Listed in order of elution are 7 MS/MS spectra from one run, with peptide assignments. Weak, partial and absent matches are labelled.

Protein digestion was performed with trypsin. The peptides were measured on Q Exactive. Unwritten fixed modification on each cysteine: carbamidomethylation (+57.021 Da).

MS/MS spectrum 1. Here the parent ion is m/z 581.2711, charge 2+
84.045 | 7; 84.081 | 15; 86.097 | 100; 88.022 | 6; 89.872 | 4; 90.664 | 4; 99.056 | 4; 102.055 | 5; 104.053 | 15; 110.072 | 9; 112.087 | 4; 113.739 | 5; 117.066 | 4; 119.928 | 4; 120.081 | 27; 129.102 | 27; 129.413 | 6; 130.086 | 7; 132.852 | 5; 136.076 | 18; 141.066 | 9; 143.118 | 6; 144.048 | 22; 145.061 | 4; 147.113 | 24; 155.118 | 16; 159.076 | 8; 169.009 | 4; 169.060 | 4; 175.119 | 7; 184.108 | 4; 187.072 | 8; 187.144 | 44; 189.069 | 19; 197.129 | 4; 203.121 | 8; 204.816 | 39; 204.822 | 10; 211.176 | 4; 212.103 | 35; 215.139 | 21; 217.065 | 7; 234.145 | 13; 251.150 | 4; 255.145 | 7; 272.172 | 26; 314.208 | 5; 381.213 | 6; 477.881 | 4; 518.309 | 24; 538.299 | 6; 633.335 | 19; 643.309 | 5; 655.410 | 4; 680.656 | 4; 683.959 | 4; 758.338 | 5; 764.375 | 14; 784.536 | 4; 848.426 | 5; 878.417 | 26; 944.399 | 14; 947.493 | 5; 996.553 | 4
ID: ADPNMDFVPR - 0.98
Calculated monoisotopic mass: 1160.5284 Da
Labelled peaks:
84.045 | 7 <none>; 84.081 | 15 <none>; 86.097 | 100 <none>; 88.022 | 6 <none>; 89.872 | 4 <none>; 90.664 | 4 <none>; 99.056 | 4 <none>; 102.055 | 5 <none>; 104.053 | 15 <M immonium>; 110.072 | 9 <none>; 112.087 | 4 <R-NH3 immonium>; 113.739 | 5 <none>; 117.066 | 4 <none>; 119.928 | 4 <none>; 120.081 | 27 <F immonium>; 129.102 | 27 <none>; 129.413 | 6 <none>; 130.086 | 7 <none>; 132.852 | 5 <none>; 136.076 | 18 <none>; 141.066 | 9 <none>; 143.118 | 6 <none>; 144.048 | 22 <none>; 145.061 | 4 <none>; 147.113 | 24 <none>; 155.118 | 16 <none>; 159.076 | 8 <a2>; 169.009 | 4 <none>; 169.060 | 4 <b2-H2O>; 175.119 | 7 <y1>; 184.108 | 4 <none>; 187.072 | 8 <b2>; 187.144 | 44 <none>; 189.069 | 19 <none>; 197.129 | 4 <none>; 203.121 | 8 <none>; 204.816 | 39 <none>; 204.822 | 10 <none>; 211.176 | 4 <none>; 212.103 | 35 <none>; 215.139 | 21 <none>; 217.065 | 7 <none>; 234.145 | 13 <none>; 251.150 | 4 <none>; 255.145 | 7 <y2-NH3>; 272.172 | 26 <y2>; 314.208 | 5 <none>; 381.213 | 6 <none>; 477.881 | 4 <none>; 518.309 | 24 <y4>; 538.299 | 6 <none>; 633.335 | 19 <y5>; 643.309 | 5 <none>; 655.410 | 4 <none>; 680.656 | 4 <none>; 683.959 | 4 <none>; 758.338 | 5 <none>; 764.375 | 14 <y6>; 784.536 | 4 <none>; 848.426 | 5 <none>; 878.417 | 26 <y7>; 944.399 | 14 <none>; 947.493 | 5 <none>; 996.553 | 4 <none>

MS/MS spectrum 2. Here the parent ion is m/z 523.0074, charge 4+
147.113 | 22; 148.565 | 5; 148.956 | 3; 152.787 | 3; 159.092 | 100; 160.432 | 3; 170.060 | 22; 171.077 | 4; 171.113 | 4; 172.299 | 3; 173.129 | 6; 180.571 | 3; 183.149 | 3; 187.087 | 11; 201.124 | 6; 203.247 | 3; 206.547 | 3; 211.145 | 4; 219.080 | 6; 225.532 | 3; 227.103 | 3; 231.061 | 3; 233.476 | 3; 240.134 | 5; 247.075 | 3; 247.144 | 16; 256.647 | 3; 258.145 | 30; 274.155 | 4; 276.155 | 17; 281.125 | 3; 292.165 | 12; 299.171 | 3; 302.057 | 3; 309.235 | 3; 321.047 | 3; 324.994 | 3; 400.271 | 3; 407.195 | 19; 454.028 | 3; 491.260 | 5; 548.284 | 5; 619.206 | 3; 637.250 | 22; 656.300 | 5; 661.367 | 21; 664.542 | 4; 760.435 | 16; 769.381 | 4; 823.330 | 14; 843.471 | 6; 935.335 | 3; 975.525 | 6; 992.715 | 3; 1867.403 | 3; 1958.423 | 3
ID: not identified

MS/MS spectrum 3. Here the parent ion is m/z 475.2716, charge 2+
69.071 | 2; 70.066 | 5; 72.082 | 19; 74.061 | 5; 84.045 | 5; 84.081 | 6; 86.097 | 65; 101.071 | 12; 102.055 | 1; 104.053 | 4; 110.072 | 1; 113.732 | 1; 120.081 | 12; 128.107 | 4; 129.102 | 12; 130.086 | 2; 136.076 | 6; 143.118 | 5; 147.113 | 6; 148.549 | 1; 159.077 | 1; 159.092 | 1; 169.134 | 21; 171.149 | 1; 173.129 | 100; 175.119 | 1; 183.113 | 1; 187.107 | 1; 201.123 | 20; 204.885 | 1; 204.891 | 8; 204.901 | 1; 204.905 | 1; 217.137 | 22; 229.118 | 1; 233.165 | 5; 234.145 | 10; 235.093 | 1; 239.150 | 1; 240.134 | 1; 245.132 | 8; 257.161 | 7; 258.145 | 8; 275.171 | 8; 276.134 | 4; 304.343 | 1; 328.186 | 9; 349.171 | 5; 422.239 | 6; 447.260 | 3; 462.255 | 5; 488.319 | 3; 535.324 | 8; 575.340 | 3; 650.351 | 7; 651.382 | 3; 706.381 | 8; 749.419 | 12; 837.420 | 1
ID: TVVDLFQK - 0.98
Calculated monoisotopic mass: 948.5280 Da
Labelled peaks:
69.071 | 2 <none>; 70.066 | 5 <none>; 72.082 | 19 <V immonium>; 74.061 | 5 <a1>; 84.045 | 5 <Q-NH3 immonium>; 84.081 | 6 <K-NH3 immonium>; 86.097 | 65 <L/I immonium>; 101.071 | 12 <Q immonium>; 102.055 | 1 <none>; 104.053 | 4 <none>; 110.072 | 1 <none>; 113.732 | 1 <none>; 120.081 | 12 <F immonium>; 128.107 | 4 <none>; 129.102 | 12 <y1-H2O>; 130.086 | 2 <y1-NH3>; 136.076 | 6 <none>; 143.118 | 5 <none>; 147.113 | 6 <y1>; 148.549 | 1 <none>; 159.077 | 1 <none>; 159.092 | 1 <none>; 169.134 | 21 <none>; 171.149 | 1 <none>; 173.129 | 100 <a2>; 175.119 | 1 <none>; 183.113 | 1 <b2-H2O>; 187.107 | 1 <none>; 201.123 | 20 <b2>; 204.885 | 1 <none>; 204.891 | 8 <none>; 204.901 | 1 <none>; 204.905 | 1 <none>; 217.137 | 22 <none>; 229.118 | 1 <internal DL>; 233.165 | 5 <none>; 234.145 | 10 <none>; 235.093 | 1 <none>; 239.150 | 1 <none>; 240.134 | 1 <none>; 245.132 | 8 <none>; 257.161 | 7 <y2-H2O>; 258.145 | 8 <y2-NH3>; 275.171 | 8 <y2>; 276.134 | 4 <internal FQ>; 304.343 | 1 <none>; 328.186 | 9 <internal VDL>; 349.171 | 5 <none>; 422.239 | 6 <y3>; 447.260 | 3 <none>; 462.255 | 5 <none>; 488.319 | 3 <none>; 535.324 | 8 <y4>; 575.340 | 3 <none>; 650.351 | 7 <y5>; 651.382 | 3 <none>; 706.381 | 8 <none>; 749.419 | 12 <y6>; 837.420 | 1 <none>
Another precursor seems to contribute: IMMILDSK (2+, m/z 475.76): y2 234.145, b2 245.132, y3 349.171, y4 462.255, y5 575.340, y6 706.381, y7 837.420

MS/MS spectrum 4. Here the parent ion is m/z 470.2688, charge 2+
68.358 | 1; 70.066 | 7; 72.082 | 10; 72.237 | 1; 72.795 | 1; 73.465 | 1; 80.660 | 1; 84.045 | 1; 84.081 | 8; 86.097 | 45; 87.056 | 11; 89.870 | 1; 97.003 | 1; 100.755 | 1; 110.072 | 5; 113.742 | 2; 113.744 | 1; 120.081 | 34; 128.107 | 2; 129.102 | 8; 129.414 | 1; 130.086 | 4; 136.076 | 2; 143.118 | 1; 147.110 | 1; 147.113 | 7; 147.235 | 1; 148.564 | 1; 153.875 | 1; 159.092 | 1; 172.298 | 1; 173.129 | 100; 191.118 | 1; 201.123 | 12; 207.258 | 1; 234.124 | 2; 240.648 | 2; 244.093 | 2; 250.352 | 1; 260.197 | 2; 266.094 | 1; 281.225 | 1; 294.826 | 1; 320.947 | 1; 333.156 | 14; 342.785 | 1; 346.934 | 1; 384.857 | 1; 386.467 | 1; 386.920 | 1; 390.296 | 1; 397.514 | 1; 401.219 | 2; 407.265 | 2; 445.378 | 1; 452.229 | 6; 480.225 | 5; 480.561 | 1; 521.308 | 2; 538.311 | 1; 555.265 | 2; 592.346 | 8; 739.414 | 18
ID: SLFANFLK - 0.95
Calculated monoisotopic mass: 938.5226 Da
Labelled peaks:
68.358 | 1 <none>; 70.066 | 7 <none>; 72.082 | 10 <none>; 72.237 | 1 <none>; 72.795 | 1 <none>; 73.465 | 1 <none>; 80.660 | 1 <none>; 84.045 | 1 <none>; 84.081 | 8 <K-NH3 immonium>; 86.097 | 45 <L/I immonium>; 87.056 | 11 <N immonium>; 89.870 | 1 <none>; 97.003 | 1 <none>; 100.755 | 1 <none>; 110.072 | 5 <none>; 113.742 | 2 <none>; 113.744 | 1 <none>; 120.081 | 34 <F immonium>; 128.107 | 2 <none>; 129.102 | 8 <y1-H2O>; 129.414 | 1 <none>; 130.086 | 4 <y1-NH3>; 136.076 | 2 <none>; 143.118 | 1 <none>; 147.110 | 1 <none>; 147.113 | 7 <y1>; 147.235 | 1 <none>; 148.564 | 1 <none>; 153.875 | 1 <none>; 159.092 | 1 <none>; 172.298 | 1 <none>; 173.129 | 100 <a2>; 191.118 | 1 <none>; 201.123 | 12 <b2>; 207.258 | 1 <none>; 234.124 | 2 <none>; 240.648 | 2 <none>; 244.093 | 2 <none>; 250.352 | 1 <none>; 260.197 | 2 <y2>; 266.094 | 1 <none>; 281.225 | 1 <none>; 294.826 | 1 <none>; 320.947 | 1 <none>; 333.156 | 14 <internal FAN>; 342.785 | 1 <none>; 346.934 | 1 <none>; 384.857 | 1 <none>; 386.467 | 1 <none>; 386.920 | 1 <none>; 390.296 | 1 <none>; 397.514 | 1 <none>; 401.219 | 2 <b4-H2O>; 407.265 | 2 <y3>; 445.378 | 1 <none>; 452.229 | 6 <none>; 480.225 | 5 <internal FANF>; 480.561 | 1 <none>; 521.308 | 2 <y4>; 538.311 | 1 <none>; 555.265 | 2 <none>; 592.346 | 8 <y5>; 739.414 | 18 <y6>

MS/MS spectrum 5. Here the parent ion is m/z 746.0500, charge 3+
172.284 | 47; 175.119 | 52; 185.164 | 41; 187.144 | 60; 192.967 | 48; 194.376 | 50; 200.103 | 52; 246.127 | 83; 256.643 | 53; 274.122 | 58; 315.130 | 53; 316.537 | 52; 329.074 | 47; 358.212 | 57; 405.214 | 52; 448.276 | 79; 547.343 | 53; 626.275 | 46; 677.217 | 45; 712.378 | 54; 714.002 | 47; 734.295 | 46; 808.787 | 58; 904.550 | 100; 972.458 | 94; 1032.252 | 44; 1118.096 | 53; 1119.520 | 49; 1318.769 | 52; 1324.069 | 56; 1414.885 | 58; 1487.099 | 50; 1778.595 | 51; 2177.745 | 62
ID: not identified

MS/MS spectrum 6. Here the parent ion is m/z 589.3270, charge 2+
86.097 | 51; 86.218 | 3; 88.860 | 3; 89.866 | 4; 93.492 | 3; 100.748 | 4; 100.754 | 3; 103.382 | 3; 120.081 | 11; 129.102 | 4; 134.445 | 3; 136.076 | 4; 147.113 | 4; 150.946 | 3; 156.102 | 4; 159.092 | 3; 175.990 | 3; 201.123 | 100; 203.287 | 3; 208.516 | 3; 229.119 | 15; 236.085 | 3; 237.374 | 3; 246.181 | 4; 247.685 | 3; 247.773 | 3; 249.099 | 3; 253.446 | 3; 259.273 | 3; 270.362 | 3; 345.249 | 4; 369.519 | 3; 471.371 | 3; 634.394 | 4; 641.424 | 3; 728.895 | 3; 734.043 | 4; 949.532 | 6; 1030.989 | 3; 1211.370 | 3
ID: DISDLFAAVVK - 0.65
Labelled peaks:
86.097 | 51 <L/I immonium>; 86.218 | 3 <none>; 88.860 | 3 <none>; 89.866 | 4 <none>; 93.492 | 3 <none>; 100.748 | 4 <none>; 100.754 | 3 <none>; 103.382 | 3 <none>; 120.081 | 11 <F immonium>; 129.102 | 4 <y1-H2O>; 134.445 | 3 <none>; 136.076 | 4 <none>; 147.113 | 4 <y1>; 150.946 | 3 <none>; 156.102 | 4 <none>; 159.092 | 3 <none>; 175.990 | 3 <none>; 201.123 | 100 <a2>; 203.287 | 3 <none>; 208.516 | 3 <none>; 229.119 | 15 <b2>; 236.085 | 3 <none>; 237.374 | 3 <none>; 246.181 | 4 <y2>; 247.685 | 3 <none>; 247.773 | 3 <none>; 249.099 | 3 <none>; 253.446 | 3 <none>; 259.273 | 3 <none>; 270.362 | 3 <none>; 345.249 | 4 <y3>; 369.519 | 3 <none>; 471.371 | 3 <none>; 634.394 | 4 <y6>; 641.424 | 3 <none>; 728.895 | 3 <none>; 734.043 | 4 <none>; 949.532 | 6 <y9>; 1030.989 | 3 <none>; 1211.370 | 3 <none>

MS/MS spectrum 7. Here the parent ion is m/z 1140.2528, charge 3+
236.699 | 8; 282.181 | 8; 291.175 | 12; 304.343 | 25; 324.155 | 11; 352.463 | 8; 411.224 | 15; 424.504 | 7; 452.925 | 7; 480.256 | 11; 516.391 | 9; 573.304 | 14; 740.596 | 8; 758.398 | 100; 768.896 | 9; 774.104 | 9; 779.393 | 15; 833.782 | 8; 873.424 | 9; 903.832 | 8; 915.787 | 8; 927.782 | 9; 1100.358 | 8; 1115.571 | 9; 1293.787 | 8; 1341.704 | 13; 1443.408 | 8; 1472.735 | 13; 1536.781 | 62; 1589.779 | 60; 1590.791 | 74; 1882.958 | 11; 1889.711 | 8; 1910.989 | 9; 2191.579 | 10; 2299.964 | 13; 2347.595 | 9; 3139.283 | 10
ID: KLVGDPNLEFVEMPALEPPEVQLDPNLMQR - 0.60
Labelled peaks:
236.699 | 8 <none>; 282.181 | 8 <internal PAL>; 291.175 | 12 <none>; 304.343 | 25 <none>; 324.155 | 11 <internal EPP>; 352.463 | 8 <none>; 411.224 | 15 <internal PALE>; 424.504 | 7 <none>; 452.925 | 7 <none>; 480.256 | 11 <none>; 516.391 | 9 <none>; 573.304 | 14 <none>; 740.596 | 8 <none>; 758.398 | 100 <y6>; 768.896 | 9 <y13^2>; 774.104 | 9 <none>; 779.393 | 15 <none>; 833.782 | 8 <none>; 873.424 | 9 <y7>; 903.832 | 8 <none>; 915.787 | 8 <none>; 927.782 | 9 <none>; 1100.358 | 8 <none>; 1115.571 | 9 <none>; 1293.787 | 8 <none>; 1341.704 | 13 <b12>; 1443.408 | 8 <none>; 1472.735 | 13 <b13>; 1536.781 | 62 <y13>; 1589.779 | 60 <none>; 1590.791 | 74 <none>; 1882.958 | 11 <b17>; 1889.711 | 8 <none>; 1910.989 | 9 <none>; 2191.579 | 10 <none>; 2299.964 | 13 <none>; 2347.595 | 9 <none>; 3139.283 | 10 <none>